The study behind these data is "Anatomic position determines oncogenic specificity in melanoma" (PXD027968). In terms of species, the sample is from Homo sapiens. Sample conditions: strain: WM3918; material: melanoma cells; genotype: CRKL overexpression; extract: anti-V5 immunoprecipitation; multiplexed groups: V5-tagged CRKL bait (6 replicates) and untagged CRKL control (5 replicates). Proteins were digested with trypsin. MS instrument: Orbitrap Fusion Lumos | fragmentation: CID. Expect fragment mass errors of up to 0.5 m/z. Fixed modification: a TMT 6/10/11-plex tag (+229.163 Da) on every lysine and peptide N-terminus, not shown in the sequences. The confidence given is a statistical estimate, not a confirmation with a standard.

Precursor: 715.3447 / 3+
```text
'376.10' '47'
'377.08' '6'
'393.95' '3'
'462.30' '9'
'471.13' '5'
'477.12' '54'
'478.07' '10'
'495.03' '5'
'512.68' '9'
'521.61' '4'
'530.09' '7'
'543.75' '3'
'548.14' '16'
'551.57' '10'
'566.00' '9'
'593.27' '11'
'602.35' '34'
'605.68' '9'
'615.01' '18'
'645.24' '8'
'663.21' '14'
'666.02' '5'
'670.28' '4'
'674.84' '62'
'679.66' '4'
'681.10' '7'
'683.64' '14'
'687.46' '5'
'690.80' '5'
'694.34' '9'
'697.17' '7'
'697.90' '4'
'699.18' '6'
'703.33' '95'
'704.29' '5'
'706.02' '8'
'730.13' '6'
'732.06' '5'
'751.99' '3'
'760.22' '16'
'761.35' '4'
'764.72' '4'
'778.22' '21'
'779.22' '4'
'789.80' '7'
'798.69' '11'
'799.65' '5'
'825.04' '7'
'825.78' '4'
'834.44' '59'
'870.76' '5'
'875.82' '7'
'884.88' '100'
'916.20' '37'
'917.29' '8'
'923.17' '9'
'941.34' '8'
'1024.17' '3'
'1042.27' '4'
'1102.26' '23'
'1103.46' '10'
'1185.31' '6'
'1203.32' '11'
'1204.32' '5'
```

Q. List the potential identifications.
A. DNGVDGEWTYDDATK (confidence 99%)

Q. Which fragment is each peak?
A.
884.88: b14++
674.84: b10-H2O++
834.44: b13++
477.12: y2
376.10: y1
916.20: b7
602.35: b9++
1102.26: b8
778.22: y5
615.01: b4 or y8++
548.14: y3
760.22: y5-H2O
683.64: b10++
663.21: y4
593.27: b9-H2O++
798.69: b12++
1203.32: b9
551.57: b8++
478.07: y2 isotope
1103.46: b8 isotope
923.17: y6-H2O
512.68: y7-H2O++
605.68: y8-H2O++
941.34: y6
645.24: y4-H2O
917.29: b7 isotope
530.09: y3-H2O
377.08: y1 isotope
1185.31: b9-H2O
730.13: b5
471.13: y6++
1204.32: b9 isotope
779.22: y5 isotope
761.35: y5-H2O isotope
1042.27: y7
521.61: y7++

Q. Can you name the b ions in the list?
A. b5, b7, b8, b9, b10, b12, b13 and b14.

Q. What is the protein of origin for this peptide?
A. Immunoglobulin G-binding protein G (spg, P06654, Streptococcus sp.), residues 262 to 276.